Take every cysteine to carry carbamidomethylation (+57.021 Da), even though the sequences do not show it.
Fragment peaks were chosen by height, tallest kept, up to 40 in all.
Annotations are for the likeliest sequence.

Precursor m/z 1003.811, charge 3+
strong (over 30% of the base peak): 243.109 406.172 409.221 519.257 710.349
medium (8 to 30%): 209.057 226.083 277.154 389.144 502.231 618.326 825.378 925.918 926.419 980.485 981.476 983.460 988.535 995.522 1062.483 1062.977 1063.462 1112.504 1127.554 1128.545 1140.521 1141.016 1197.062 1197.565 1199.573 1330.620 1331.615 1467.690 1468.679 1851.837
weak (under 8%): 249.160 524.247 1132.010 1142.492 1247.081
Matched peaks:
y3: 409.22
y4: 524.25
y6: 710.35
y7: 825.38
y9: 981.48
y10: 1128.55
y11: 1199.57
y12: 1330.62
y13: 1467.69
y17 2+: 925.92
b2: 243.11
b3: 406.17
b4: 519.26
b5: 618.33
b2-NH3: 226.08
b3-NH3: 389.14
b4-NH3: 502.23
internal YL-CO: 249.16
internal YL: 277.15
y12 13C: 1331.62
Candidate peptides:
#1 NQYLVLGVGTNPNGDHMAFGVN(deam)SVDSFR, probability 0.99
Modified residues: deamidation on N22
Chemical formula: C131H197N37O43S
Calculated monoisotopic mass: 3008.4087 Da
Bond coverage: 14 of 27
Residues whose order the peaks leave open: N1-Q2, L6-N11, P12-D15, G20-V21, S23-V24, S26-R28

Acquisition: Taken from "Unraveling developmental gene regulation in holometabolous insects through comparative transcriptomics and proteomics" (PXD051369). Organism of origin: Bombyx mori. Recorded for this sample: material: whole animal; time: egg, freshly laid (white); stage: egg. The protease used was trypsin. These are HCD spectra acquired on Orbitrap Exploris 480.